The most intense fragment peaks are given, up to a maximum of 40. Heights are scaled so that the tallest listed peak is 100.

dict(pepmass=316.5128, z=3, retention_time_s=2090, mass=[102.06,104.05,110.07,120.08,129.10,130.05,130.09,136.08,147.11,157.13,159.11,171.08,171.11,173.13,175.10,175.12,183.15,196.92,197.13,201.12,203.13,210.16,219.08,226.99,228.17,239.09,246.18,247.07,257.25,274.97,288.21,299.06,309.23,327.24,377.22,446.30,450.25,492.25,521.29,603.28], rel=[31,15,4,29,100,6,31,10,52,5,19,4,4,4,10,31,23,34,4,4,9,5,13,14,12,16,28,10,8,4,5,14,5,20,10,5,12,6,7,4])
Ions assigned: 147.11 -> y1 +K, 246.18 -> y2 +V, 377.22 -> y3 +M, 492.25 -> y4 +D, 228.17 -> b2 +KV, 327.24 -> b3 +V, 129.10 -> y1-H2O, 130.09 -> y1-NH3, 603.28 -> y5-H2O, 210.16 -> b2-H2O, 309.23 -> b3-H2O, 102.06 -> imm. E, 104.05 -> imm. M
Ranking:
* KVVEDMVK 0.99
Mods: none
Molecular formula: C41H74N10O13S
Calculated mass: 946.5158 Da
Error: +0.9 ppm
Backbone bonds with an ion: 6 of 7
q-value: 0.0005
Precursor neutral mass: 946.517 Da

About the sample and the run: Digestion: trypsin. Setup: Q Exactive HF, HCD.